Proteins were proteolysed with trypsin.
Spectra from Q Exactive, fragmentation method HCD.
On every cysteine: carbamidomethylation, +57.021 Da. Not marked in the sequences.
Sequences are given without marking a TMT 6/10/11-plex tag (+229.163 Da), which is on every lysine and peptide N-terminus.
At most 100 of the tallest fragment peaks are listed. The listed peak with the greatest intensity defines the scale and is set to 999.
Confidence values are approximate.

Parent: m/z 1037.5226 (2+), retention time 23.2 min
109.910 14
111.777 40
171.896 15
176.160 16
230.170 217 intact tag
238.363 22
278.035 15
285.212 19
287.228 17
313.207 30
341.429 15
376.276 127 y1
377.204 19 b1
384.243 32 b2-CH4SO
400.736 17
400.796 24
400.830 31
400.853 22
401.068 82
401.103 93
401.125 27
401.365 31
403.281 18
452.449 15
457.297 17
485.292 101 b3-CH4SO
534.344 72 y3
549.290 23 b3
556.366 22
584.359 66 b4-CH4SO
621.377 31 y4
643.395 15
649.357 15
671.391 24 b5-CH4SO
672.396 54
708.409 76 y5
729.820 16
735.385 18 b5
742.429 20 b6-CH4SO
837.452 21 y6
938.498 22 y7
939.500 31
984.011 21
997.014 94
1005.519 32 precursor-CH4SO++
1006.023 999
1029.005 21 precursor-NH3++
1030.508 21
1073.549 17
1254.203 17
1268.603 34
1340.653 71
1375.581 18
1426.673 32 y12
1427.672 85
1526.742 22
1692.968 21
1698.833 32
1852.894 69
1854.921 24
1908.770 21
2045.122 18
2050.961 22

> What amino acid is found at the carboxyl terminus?
Lysine [K].

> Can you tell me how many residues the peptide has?
Length: 16 residues.

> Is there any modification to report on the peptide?
Yes, oxidation on M1.

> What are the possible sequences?
1. M[+15.9949]ATVSASNETESSSAK - confident

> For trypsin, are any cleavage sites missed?
No missed cleavages.